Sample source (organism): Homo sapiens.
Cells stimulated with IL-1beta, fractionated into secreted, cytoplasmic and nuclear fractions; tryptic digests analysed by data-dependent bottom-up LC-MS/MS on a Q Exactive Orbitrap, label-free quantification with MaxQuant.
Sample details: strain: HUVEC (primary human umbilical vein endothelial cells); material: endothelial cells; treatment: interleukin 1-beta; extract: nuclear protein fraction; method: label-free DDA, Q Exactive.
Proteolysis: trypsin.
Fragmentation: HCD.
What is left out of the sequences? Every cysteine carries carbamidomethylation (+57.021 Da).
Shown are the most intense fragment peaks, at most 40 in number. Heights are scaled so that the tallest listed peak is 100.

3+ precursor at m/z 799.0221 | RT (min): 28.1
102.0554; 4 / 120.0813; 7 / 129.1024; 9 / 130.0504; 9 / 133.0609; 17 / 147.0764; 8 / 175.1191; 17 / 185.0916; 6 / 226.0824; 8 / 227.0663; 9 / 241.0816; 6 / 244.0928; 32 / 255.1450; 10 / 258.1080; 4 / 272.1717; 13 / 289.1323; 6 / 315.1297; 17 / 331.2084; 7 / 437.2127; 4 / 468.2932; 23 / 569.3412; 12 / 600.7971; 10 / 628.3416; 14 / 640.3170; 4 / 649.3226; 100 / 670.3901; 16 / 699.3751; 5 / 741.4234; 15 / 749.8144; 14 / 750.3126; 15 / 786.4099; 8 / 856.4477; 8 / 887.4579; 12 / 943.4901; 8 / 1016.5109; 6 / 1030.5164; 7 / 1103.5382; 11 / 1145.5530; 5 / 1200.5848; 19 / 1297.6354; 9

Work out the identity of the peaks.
{"y_1": 175.12, "y_2": 272.17, "y_4": 468.29, "y_5": 569.34, "y_6": 670.39, "y_7": 741.42, "y_8": 856.45, "y_9": 943.49, "y_10": 1030.52, "y_11": 1145.55, "b_2": 244.09, "b_3": 315.13, "y_2-NH3": 255.15, "b_2-H2O": 226.08, "b_2-NH3": 227.07, "QE internal": 258.11, "CK internal": 289.13, "immonium E": 102.06, "immonium F": 120.08}

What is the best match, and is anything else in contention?
1. DQAFCKQENEDSSDATTPVPR	almost certain, 99%
Probably co-isolated: STLPPSETSAPAEGVR/2 at m/z 799.91, with y_3 331.21, y_6 628.34, y_7 699.38, y_8 786.41, y_9 887.46, y_11 1103.54, y_12 1200.58, y_13 1297.64